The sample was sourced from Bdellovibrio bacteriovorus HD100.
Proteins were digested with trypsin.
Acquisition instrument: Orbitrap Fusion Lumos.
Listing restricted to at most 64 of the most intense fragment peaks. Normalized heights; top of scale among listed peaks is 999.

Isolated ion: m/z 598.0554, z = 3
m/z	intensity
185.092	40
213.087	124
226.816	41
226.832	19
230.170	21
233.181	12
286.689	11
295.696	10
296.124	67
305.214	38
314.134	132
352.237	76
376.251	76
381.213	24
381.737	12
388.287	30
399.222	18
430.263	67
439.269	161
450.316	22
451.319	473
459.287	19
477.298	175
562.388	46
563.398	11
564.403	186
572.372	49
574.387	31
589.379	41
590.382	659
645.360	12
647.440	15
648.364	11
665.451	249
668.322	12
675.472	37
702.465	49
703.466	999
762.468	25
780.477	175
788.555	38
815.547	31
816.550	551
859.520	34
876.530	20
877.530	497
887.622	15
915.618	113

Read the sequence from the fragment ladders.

Since the precursor at m/z 598.0554 has charge 3+, its neutral mass is 1791.144 Da.

y-ion ladder, read starting at the C-terminus, from H2O plus a proton (19.018):
y1 451.319: +432.301 = K(+304.21)
y2 564.403: +113.084 = L/I
y3 665.451: +101.048 = T
y4 780.477: +115.026 = D
y5 877.530: +97.053 = P
Interval from the last y ion to the full peptide (MH+): 914.62 = a gap of unknown composition

Reading from the N-terminal end, the b series starts at a proton (1.007):
b1 376.251: +375.244 = A with the terminal +304.21
b2 477.298: +101.047 = T
b3 590.382: +113.084 = L/I
b4 703.466: +113.084 = L/I
b5 816.550: +113.084 = L/I
b6 915.618: +99.068 = V

Match: [TMTpro]-ATILLVPDTLK[TMTpro], calculated mass 1791.137 Da. The masses do not tell L from I, so that choice is not read from the ladders.

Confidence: 99%
Fragment annotation: 703.466 (b4); 590.382 (b3); 816.550 (b5); 877.530 (y5); 451.319 (y1); 665.451 (y3); 564.403 (y2); 477.298 (b2); 780.477 (y4); 439.269 (y5(2+)); 314.134 (int. PDT); 213.087 (int. PD); 915.618 (b6); 376.251 (b1); 430.263 (y5-H2O(2+)); 296.124 (int. PDT-H2O); 572.372 (b3-H2O); 562.388 (a3); 185.092 (int. PD-CO); 788.555 (a5); 305.214 (intact tag); 675.472 (a4); 859.520 (y5-H2O); 762.468 (y4-H2O); 459.287 (b2-H2O); 647.440 (y3-H2O); 887.622 (a6); 381.737 (y4-H2O(2+))